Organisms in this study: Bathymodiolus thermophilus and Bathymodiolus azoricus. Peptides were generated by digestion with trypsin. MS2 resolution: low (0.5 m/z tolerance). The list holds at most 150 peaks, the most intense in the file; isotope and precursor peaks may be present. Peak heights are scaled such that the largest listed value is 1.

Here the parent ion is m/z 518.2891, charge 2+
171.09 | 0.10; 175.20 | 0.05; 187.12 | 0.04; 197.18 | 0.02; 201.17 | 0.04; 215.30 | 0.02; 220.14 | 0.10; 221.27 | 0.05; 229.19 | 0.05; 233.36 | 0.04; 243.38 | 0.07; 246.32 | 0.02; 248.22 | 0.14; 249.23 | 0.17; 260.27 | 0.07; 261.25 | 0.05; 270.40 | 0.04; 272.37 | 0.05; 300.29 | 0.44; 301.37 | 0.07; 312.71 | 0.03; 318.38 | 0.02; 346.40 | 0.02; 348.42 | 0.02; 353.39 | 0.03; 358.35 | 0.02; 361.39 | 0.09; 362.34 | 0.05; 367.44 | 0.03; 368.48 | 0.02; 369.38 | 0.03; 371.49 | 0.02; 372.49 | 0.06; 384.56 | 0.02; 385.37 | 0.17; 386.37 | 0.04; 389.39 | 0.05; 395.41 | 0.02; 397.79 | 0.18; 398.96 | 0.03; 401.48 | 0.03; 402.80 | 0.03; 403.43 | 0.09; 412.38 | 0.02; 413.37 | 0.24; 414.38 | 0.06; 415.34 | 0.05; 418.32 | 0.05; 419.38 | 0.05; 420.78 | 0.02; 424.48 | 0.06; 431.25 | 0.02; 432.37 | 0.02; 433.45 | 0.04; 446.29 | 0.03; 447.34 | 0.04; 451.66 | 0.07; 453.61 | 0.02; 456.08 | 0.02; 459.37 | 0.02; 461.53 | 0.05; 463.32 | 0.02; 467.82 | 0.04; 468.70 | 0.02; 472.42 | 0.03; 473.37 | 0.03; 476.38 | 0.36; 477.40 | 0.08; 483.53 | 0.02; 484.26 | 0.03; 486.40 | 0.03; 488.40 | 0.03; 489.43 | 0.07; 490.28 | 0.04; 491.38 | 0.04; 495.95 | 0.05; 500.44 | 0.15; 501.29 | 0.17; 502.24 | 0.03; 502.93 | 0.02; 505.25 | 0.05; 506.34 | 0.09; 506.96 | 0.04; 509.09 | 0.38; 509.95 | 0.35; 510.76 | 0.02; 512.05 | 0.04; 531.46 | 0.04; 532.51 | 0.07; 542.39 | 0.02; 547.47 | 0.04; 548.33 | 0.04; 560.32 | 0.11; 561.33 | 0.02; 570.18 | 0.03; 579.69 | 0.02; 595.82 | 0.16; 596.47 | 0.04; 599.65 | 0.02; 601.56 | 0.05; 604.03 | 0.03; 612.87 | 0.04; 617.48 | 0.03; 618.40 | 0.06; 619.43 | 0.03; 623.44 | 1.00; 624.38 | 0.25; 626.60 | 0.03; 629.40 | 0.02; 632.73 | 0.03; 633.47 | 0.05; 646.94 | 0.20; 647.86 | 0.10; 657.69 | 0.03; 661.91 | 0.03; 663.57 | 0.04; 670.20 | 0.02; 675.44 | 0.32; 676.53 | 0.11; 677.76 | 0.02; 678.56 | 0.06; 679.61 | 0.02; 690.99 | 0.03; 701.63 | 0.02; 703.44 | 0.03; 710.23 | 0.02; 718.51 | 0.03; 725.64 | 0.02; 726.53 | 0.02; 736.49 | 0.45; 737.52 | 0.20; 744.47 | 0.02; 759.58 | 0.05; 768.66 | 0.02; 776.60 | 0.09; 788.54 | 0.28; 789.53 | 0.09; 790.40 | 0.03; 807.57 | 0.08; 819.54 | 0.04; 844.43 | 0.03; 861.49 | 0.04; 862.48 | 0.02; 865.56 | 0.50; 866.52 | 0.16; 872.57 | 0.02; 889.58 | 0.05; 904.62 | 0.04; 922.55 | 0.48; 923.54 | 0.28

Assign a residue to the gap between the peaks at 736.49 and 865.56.
It works out to 129.07, which fits glutamate (E) (residue mass 129.04).

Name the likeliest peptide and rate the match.
IGEIFSELK, probability 0.99

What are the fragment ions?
[(171.09, "b2"), (260.27, "y2"), (300.29, "b3"), (385.37, "a4"), (389.39, "y3"), (413.37, "b4"), (414.38, "b4 isotope"), (476.38, "y4"), (477.40, "y4 isotope"), (509.09, "p-H2O++"), (542.39, "b5-H2O"), (560.32, "b5"), (561.33, "b5 isotope"), (623.44, "y5"), (624.38, "y5 isotope"), (629.40, "b6-H2O"), (718.51, "y6-H2O"), (736.49, "y6"), (737.52, "y6 isotope"), (776.60, "b7"), (865.56, "y7"), (866.52, "y7 isotope"), (889.58, "b8"), (922.55, "y8"), (923.54, "y8 isotope")]

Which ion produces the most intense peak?
The annotation at m/z 623.44 is y5, which stands for the last 5 residues (FSELK), charge 1+.